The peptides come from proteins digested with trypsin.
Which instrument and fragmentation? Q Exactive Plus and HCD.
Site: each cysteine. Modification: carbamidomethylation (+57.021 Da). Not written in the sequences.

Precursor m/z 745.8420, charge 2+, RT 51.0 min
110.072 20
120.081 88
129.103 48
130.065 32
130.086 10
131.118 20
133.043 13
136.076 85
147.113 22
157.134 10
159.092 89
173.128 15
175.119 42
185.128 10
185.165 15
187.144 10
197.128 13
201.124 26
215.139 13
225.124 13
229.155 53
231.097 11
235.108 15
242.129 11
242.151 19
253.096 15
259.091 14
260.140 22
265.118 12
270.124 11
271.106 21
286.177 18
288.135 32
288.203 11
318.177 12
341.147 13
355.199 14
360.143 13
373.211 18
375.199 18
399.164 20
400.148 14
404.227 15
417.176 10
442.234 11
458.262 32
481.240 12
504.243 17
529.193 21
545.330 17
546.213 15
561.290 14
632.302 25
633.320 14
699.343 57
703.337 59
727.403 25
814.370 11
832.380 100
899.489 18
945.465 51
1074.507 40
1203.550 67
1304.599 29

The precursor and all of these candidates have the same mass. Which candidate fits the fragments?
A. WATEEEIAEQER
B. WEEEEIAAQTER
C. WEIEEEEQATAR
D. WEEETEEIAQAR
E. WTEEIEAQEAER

Candidate E. Per candidate, the matched b and y ions number 3 for A, 2 for B, 2 for C, 2 for D and 12 for E.

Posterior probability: 99%
Matched peaks: 832.380 -> y7; 159.092 -> Imm-W; 1203.550 -> y10; 703.337 -> y6; 945.465 -> y8; 175.119 -> y1; 1074.507 -> y9; 288.135 -> b2; 1304.599 -> y11; 632.302 -> y5; 260.140 -> a2; 399.164 -> b3-H2O; 375.199 -> y3; 504.243 -> y4; 259.091 -> int(EE); 360.143 -> int(TEE); 814.370 -> y7-H2O; 270.124 -> b2-H2O; 231.097 -> int(TE); 417.176 -> b3